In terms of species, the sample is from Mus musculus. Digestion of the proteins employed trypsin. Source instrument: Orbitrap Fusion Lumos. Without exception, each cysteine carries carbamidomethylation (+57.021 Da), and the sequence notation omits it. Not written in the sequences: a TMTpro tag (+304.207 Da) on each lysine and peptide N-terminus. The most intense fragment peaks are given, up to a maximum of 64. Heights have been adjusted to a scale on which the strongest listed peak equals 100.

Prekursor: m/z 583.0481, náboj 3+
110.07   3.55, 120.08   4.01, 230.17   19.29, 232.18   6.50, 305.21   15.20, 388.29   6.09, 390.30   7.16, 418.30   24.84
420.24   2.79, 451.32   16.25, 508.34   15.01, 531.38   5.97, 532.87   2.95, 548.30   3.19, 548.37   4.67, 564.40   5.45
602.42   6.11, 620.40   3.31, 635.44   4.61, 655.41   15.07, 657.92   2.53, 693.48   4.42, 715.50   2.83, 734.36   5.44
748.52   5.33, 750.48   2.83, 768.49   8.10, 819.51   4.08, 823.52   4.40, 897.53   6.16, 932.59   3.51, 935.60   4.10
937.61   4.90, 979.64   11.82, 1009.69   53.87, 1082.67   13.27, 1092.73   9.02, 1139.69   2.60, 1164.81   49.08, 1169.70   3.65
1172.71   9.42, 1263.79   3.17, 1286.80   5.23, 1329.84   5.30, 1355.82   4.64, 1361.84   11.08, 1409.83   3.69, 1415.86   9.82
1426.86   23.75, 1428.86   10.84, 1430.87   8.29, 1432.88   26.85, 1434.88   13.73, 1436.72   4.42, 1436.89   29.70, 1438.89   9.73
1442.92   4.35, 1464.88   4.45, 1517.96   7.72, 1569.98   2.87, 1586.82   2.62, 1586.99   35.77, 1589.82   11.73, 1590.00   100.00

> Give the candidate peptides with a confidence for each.
  LKELFGK (95%)

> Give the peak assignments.
120.08 [immonium F]; 305.21 [tag ion]; 390.30 [a1]; 418.30 [b1]; 451.32 [y1]; 508.34 [y2]; 620.40 [b5 2+]; 655.41 [y3]; 768.49 [y4]; 897.53 [y5]; 979.64 [b3]; 1092.73 [b4]; 1329.84 [y6]